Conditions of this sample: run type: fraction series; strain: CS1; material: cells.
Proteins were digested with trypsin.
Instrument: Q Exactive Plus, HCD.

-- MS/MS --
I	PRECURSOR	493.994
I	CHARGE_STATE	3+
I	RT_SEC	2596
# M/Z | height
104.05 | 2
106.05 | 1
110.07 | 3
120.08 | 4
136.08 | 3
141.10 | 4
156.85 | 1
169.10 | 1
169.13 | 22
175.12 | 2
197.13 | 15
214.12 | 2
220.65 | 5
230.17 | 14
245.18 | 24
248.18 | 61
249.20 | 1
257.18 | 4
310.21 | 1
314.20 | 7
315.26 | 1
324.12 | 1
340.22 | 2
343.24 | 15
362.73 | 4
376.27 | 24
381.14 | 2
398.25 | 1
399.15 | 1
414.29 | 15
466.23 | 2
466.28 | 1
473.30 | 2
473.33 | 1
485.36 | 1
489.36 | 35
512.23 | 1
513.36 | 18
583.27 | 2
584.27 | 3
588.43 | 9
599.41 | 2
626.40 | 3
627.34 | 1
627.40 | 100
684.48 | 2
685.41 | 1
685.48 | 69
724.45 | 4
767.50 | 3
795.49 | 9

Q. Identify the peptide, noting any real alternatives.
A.
1. [TMT6plex]-LAVNPAPVLK[TMT6plex]: confident, 99%

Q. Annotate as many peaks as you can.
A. b4 (627.40) | y4 (685.48) | y2 (489.36) | y2²⁺ (245.18) | y1 (376.27) | PV-CO internal (169.13) | b3 (513.36) | b2 (414.29) | PV internal (197.13) | y4²⁺ (343.24) | whole tag (230.17) | b6 (795.49) | y3 (588.43) | b5 (724.45) | PA-CO internal (141.10) | a6 (767.50) | a4 (599.41) | VN internal (214.12) | PA internal (169.10) | PVL internal (310.21) | a1 (315.26) | a3 (485.36)

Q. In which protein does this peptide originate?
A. Heterodisulfide reductase subunit B (E8L03_07130, A0ABX6NER2), residues 279 to 288 (other genes whose proteins hold it: 2).

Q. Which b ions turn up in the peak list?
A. b2, b3, b4, b5 and b6.

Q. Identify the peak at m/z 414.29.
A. Peak m/z 414.29 -> b2: the first 2 residues (LA), charge 1+.

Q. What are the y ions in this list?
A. y1, y2, y3 and y4.